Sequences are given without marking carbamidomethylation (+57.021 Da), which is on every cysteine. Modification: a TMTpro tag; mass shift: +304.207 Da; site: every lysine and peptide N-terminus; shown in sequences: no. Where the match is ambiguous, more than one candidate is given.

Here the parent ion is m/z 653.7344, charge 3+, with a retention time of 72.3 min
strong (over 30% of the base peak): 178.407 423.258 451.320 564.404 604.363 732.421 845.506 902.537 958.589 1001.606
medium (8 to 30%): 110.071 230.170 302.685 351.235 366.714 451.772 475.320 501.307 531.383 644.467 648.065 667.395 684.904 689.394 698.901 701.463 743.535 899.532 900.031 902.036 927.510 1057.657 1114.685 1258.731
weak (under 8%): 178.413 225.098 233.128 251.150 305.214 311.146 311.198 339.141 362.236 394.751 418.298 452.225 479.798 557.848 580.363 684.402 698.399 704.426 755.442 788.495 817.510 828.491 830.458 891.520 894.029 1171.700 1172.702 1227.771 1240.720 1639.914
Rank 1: GLEQLLVGGSHLK
Est. probability: 0.99
Not ruled out: none found
PTMs: only the fixed ones | Theoretical neutral mass: 1958.1810 Da | Intensity explained: 71% | Backbone bonds with an ion: 12 of 12 | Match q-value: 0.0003 | From protein: Collagen alpha-1(VI) chain (COL6A1, P12109) | Measured neutral mass: 1958.181 Da | Residues the ladder does not order: none
Annotation:
- 110.071: imm H
- 225.098: internal SH
- 251.150: internal HL
- 305.214: intact tag
- 339.141: internal GGSH
- 351.235: y3(2+)
- 362.236: b1
- 394.751: y4(2+)
- 423.258: y5(2+)
- 451.320: y1
- 451.772: y6(2+)
- 475.320: b2
- 501.307: y7(2+)
- 557.848: y8(2+)
- 564.404: y2
- 604.363: b3
- 648.065: precursor-17(3+)
- 689.394: b11-18(2+)
- 698.399: b11(2+)
- 698.901: b11(2+) iso1
- 701.463: y3
- 704.426: a4
- 732.421: b4
- 788.495: y4
- 817.510: a5
- 845.506: b5
- 902.537: y6
- 958.589: b6
- 1001.606: y7
- 1057.657: b7
- 1114.685: b8
- 1171.700: b9
- 1172.702: b9 iso1
- 1227.771: y9
- 1240.720: b10-18
- 1258.731: b10

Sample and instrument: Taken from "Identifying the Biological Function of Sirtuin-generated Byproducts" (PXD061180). Source species: Homo sapiens. Proteolysis: trypsin. MS2 spectra: HCD, acquired on Orbitrap Fusion Lumos.